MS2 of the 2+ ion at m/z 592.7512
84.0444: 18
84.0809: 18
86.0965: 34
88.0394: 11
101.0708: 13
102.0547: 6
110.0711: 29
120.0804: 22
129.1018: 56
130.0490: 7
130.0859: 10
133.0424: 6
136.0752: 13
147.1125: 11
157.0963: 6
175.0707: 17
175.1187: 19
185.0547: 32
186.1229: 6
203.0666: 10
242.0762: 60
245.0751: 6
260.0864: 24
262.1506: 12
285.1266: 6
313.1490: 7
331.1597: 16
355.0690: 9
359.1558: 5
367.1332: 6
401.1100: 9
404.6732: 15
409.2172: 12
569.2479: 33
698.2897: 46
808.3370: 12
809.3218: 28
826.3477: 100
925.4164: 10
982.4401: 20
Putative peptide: DSGVQEC[Carbamidomethyl]FSR, probability 99%
Mods: carbamidomethylation on C7
Molecular formula: C47H73N15O19S
Mass error: -4.2 ppm
Intensity explained: 78%
Source protein: Guanine nucleotide-binding protein G(i) subunit alpha (MEDL_25129, A0A8S3RSG3)
Organism: Mytilus edulis
Order not fixed by the main ion series: D1-S2
Assignments: y1 175.12 | y2 262.15 | y3 409.22 | y4 569.25 | y5 698.29 | y6 826.35 | y7 925.42 | y8 982.44 | b2 203.07 | b3 260.09 | b4 359.16 | y6-H2O 808.34 | y6-NH3 809.32 | y6-H2O^2 404.67 | b2-H2O 185.05 | b3-H2O 242.08 | a1 88.04 | a2 175.07 | a4 331.16 | int GV-CO 129.10 | int GV 157.10 | imm(E-H2O) 84.04 | imm(Q) 101.07 | imm(E) 102.05 | imm(F) 120.08 | imm(C(cam)) 133.04

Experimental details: The specimen is from Mytilus edulis. The sample: material: digestive gland mitochondria; extract: phosphoprotein enrichment; treatment: normoxic control. The protease used was trypsin. These spectra were measured on Q Exactive.